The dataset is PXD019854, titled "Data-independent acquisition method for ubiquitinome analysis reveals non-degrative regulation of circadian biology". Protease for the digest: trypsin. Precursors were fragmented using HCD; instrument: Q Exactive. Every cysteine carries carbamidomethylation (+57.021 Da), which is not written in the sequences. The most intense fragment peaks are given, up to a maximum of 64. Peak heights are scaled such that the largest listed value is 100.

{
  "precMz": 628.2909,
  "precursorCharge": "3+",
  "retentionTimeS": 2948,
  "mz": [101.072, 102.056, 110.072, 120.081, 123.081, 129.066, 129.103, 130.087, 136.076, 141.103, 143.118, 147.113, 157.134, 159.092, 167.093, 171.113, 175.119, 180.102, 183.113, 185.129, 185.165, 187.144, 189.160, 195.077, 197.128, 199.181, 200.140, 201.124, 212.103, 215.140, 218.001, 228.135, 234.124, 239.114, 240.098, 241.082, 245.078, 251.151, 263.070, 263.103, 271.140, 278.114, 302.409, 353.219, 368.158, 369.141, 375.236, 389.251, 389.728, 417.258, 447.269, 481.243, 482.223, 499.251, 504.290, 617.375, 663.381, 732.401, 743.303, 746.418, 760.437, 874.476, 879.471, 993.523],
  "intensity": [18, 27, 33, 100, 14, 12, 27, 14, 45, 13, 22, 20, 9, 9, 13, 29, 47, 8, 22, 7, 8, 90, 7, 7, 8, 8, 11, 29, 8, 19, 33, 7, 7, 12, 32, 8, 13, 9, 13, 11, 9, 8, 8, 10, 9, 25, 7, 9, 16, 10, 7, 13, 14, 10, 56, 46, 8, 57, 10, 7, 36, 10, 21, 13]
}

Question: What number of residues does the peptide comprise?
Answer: Number of residues: 14.

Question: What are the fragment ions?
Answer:
- a1, 101.07
- imm(E), 102.06
- imm(F), 120.08
- y1, 175.12
- b2-H2O, 239.11
- b2-NH3, 240.10
- b3-H2O, 368.16
- b3-NH3, 369.14
- y2, 417.26
- b4-H2O, 481.24
- b4-NH3, 482.22
- b4, 499.25
- y3, 504.29
- y4, 617.38
- y5, 732.40
- b6-H2O, 743.30
- y6, 879.47
- y7, 993.52

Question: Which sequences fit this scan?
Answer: QQELM[Oxidation]DENFDLSK[GG]R
Posterior probability: 99%

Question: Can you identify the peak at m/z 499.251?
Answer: At m/z 499.251 the ion is b4, which denotes the first 4 residues (QQEL), charge 1+.